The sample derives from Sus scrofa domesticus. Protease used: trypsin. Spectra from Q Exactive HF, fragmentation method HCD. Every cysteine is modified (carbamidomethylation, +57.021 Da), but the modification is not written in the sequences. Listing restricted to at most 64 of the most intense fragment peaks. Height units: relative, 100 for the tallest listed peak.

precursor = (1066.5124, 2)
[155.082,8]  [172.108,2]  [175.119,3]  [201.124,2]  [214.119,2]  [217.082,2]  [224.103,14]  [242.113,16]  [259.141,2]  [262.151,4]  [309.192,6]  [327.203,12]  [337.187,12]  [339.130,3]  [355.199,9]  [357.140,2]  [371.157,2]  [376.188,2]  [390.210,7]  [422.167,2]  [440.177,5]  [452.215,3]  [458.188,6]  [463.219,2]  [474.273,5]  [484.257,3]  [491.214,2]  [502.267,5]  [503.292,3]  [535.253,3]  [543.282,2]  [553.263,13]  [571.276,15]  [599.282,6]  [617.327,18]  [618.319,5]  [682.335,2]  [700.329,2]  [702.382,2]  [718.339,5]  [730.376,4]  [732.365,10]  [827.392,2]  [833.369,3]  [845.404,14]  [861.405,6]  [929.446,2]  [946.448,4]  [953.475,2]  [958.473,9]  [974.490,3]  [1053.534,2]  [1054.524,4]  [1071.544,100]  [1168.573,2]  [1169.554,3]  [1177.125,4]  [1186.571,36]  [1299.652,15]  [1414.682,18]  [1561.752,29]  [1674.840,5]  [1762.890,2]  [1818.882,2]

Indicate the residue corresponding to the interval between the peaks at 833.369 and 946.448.
Here the gap is 113.079, a match for leucine or isoleucine (L/I) with its residue mass of 113.084.

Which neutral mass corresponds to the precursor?
2131.010 Da, which is the difference m/z − 1.00728 multiplied by 2.

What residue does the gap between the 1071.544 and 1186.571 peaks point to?
The interval measures 115.027 and matches aspartate (D), residue mass 115.027.

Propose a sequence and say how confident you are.
1. TDPGSIFDIDPLEDNIQSR (confident, 99%)

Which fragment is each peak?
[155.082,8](int(PG))  [172.108,2](none)  [175.119,3](y1)  [201.124,2](int(SI))  [214.119,2](none)  [217.082,2](b2)  [224.103,14](int(PGS-H2O))  [242.113,16](int(PGS))  [259.141,2](none)  [262.151,4](y2)  [309.192,6](none)  [327.203,12](none)  [337.187,12](none)  [339.130,3](none)  [355.199,9](int(PGSI))  [357.140,2](int(DPGS))  [371.157,2](b4)  [376.188,2](int(IFD))  [390.210,7](y3)  [422.167,2](none)  [440.177,5](b5-H2O)  [452.215,3](none)  [458.188,6](b5)  [463.219,2](int(SIFD))  [474.273,5](none)  [484.257,3](none)  [491.214,2](int(FDID))  [502.267,5](int(PGSIF))  [503.292,3](y4)  [535.253,3](none)  [543.282,2](none)  [553.263,13](b6-H2O)  [571.276,15](b6)  [599.282,6](none)  [617.327,18](none)  [618.319,5](none)  [682.335,2](none)  [700.329,2](b7-H2O)  [702.382,2](none)  [718.339,5](b7)  [730.376,4](none)  [732.365,10](y6)  [827.392,2](none)  [833.369,3](b8)  [845.404,14](none)  [861.405,6](y7)  [929.446,2](none)  [946.448,4](b9)  [953.475,2](none)  [958.473,9](y17(2+))  [974.490,3](y8)  [1053.534,2](y9-H2O)  [1054.524,4](y9-NH3)  [1071.544,100](y9)  [1168.573,2](none)  [1169.554,3](y10-NH3)  [1177.125,4](none)  [1186.571,36](y10)  [1299.652,15](y11)  [1414.682,18](y12)  [1561.752,29](y13)  [1674.840,5](y14)  [1762.890,2](none)  [1818.882,2](y16)

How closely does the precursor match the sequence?
Theory gives m/z 1066.5107; the error is then +1.5 ppm.

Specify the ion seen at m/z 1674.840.
m/z 1674.840 is assigned as y14, that is, the last 14 residues (IFDIDPLEDNIQSR), charge 1+.